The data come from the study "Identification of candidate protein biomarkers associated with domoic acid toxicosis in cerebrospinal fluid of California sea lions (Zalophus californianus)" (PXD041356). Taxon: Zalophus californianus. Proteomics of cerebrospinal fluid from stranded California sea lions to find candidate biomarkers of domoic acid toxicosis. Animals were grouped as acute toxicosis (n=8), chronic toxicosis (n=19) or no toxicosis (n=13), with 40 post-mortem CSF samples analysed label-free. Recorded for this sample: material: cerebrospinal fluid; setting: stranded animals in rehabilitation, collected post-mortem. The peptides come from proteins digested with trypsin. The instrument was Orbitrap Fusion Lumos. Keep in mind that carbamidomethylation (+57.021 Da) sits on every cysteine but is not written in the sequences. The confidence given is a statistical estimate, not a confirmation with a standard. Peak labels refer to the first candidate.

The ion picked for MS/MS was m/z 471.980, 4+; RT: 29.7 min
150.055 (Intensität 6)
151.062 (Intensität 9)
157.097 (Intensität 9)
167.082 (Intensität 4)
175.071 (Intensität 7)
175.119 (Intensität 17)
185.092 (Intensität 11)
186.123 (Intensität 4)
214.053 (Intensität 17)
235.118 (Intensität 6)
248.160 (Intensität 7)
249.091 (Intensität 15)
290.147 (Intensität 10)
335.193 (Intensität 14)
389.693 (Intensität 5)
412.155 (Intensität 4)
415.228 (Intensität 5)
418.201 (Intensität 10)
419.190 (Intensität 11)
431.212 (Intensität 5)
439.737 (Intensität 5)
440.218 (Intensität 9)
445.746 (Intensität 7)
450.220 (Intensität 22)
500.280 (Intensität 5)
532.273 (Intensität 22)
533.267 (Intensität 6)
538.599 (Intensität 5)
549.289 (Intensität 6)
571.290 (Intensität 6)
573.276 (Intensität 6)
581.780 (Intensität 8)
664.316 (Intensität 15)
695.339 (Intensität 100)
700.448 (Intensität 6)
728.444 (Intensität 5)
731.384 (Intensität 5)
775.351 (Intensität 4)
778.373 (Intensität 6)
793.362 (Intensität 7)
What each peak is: y2 at 248.160, y3 at 335.193, y4 at 450.220, y5 at 549.289, y6 at 664.316, y7 at 793.362, y14³⁺ at 538.599, b2 at 175.071, b8²⁺ at 440.218, y7-H2O at 775.351, b8-H2O²⁺ at 431.212
Rank 1: SSPHDNKLNVEDVDSTK, probability 99%
PTMs: none
Elemental formula: C77H125N23O32
Matched intensity: 23%
Backbone bonds with an ion: 9 of 16
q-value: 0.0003
Organism: Zalophus californianus
Observed mass: 1883.891 Da